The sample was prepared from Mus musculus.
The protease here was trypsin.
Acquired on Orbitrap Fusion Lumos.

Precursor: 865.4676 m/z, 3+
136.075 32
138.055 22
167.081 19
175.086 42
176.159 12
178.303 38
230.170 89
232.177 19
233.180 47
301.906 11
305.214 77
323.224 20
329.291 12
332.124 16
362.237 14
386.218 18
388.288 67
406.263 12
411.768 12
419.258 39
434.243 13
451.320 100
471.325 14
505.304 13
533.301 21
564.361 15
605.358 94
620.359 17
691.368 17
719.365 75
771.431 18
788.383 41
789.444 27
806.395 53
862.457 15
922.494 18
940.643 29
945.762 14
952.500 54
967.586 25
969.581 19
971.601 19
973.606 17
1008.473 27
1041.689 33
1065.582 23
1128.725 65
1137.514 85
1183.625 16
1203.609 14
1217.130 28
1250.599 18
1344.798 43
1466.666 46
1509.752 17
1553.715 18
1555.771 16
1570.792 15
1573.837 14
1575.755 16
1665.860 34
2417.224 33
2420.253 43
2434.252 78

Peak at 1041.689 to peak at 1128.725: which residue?
The peaks are 87.036 apart, matching serine (S) with residue mass 87.032.

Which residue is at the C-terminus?
The residue is lysine (K).

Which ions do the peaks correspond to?
451.320 -> y1; 940.643 -> y3; 1041.689 -> y4; 1128.725 -> y5; 1344.798 -> y7; 419.258 -> b1; 533.301 -> b2; 719.365 -> b4; 806.395 -> b5; 1008.473 -> b6; 1137.514 -> b7; 1250.599 -> b8; 1466.666 -> b10; 1553.715 -> b11; 788.383 -> b5-H2O; 505.304 -> a2; 691.368 -> a4; 305.214 -> whole tag

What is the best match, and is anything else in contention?
(tmtpro)-NNGESW(ox)ELTDSTGK(tmtpro)K(tmtpro) (very likely)

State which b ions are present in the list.
b1, b2, b4, b5, b6, b7, b8, b10 and b11.

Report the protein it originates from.
Periplakin (Ppl, Q9R269), residues 426 to 440.

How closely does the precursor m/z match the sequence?
The theoretical m/z is 865.4675, which gives an error of +0.2 ppm.

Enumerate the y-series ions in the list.
y1, y3, y4, y5 and y7.